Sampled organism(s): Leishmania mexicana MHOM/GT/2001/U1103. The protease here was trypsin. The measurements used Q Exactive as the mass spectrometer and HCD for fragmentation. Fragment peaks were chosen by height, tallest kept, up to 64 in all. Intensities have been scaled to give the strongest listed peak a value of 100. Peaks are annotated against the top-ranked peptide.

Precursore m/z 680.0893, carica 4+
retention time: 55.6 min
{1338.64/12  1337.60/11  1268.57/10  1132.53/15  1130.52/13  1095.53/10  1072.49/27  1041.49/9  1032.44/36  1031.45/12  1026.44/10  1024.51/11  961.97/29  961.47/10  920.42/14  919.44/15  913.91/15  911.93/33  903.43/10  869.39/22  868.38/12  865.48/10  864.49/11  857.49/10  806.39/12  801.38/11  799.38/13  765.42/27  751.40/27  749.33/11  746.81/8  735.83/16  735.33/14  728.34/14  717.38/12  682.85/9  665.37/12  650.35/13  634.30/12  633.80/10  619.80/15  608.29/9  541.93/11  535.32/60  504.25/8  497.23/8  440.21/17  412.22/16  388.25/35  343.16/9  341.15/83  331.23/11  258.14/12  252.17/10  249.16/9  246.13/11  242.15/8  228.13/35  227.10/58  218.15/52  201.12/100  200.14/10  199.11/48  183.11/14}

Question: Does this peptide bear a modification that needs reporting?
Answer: Yes, record carbamidomethylation on C16.

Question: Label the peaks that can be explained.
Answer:
a2+: 201.12
int(PEN): 341.15
y5+: 535.32
y2+: 218.15
y4+: 388.25
y16++: 911.93
y7+: 751.40
int(PENV): 440.21
y20++: 1132.53
b19+++: 728.34
y6+: 650.35
y8+: 864.49
y9+: 1024.51
y3+: 331.23
y10+: 1095.53
y17++: 961.47
y2-H2O+: 200.14
y16+++: 608.29
int(ENV): 343.16
y9-NH3++: 504.25
int(GLA): 242.15

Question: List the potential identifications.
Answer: DLKPENVVFDRDGHAC[+57.0215]LTDFGLAK
Estimated confidence: confident, 99%
Competing matches: none found

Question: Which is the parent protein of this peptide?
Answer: Rac serine-threonine kinase (LMXM_29_0800, E9B0K7), residues 228 to 251.